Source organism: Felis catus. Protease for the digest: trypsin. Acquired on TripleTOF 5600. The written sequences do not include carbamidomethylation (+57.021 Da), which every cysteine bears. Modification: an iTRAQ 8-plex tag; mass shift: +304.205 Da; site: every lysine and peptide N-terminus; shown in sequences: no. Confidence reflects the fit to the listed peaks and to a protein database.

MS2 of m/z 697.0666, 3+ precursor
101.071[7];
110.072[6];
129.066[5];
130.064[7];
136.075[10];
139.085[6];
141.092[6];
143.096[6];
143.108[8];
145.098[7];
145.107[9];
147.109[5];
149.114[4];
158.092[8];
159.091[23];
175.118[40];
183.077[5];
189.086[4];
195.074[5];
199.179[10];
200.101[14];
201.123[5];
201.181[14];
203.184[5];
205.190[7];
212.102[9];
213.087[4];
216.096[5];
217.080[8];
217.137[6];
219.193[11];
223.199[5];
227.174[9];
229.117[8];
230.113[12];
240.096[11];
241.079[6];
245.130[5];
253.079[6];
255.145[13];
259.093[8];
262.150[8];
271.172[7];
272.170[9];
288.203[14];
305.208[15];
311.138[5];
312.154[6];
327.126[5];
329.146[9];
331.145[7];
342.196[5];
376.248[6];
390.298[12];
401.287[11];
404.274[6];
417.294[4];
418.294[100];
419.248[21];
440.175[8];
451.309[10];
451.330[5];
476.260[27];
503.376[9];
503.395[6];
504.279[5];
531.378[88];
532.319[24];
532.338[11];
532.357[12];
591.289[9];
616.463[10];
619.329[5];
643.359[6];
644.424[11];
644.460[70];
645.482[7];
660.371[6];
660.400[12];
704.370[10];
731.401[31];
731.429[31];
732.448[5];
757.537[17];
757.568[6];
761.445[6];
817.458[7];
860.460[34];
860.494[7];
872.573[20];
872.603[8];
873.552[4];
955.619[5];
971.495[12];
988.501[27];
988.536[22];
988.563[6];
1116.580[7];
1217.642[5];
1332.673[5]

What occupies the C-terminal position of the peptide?
Arginine [R].

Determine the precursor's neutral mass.
Applying (m/z − 1.00728) × 3 yields 2088.178 Da.

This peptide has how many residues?
Residues: 15.

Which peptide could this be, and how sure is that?
LLLLDTQQEAQMLLR
Posterior probability: 99%
Competing matches: none in contention

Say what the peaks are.
immonium Q at 101.071; y1-NH3 at 158.092; y1 at 175.118; internal DT-CO at 189.086; internal LL-CO at 199.179; internal AQ at 200.101; internal LD-CO at 201.123; internal TQ-H2O at 212.102; internal DT at 217.080; internal ML-CO at 217.137; internal LL at 227.174; internal LD at 229.117; internal TQ at 230.113; internal ML at 245.130; y2-NH3 at 271.172; y2 at 288.203; internal QEA at 329.146; internal AQM at 331.145; a1 at 390.298; y3 at 401.287; b1 at 418.294; a2 at 503.395; b2 at 531.378; y4 at 532.319; a3 at 616.463; y5-NH3 at 643.359; b3 at 644.460; y6 at 731.429; b4 at 757.537; y7 at 860.460; b5 at 872.573; b6-H2O at 955.619; y8-NH3 at 971.495; y8 at 988.536; y9 at 1116.580; y10 at 1217.642; y11 at 1332.673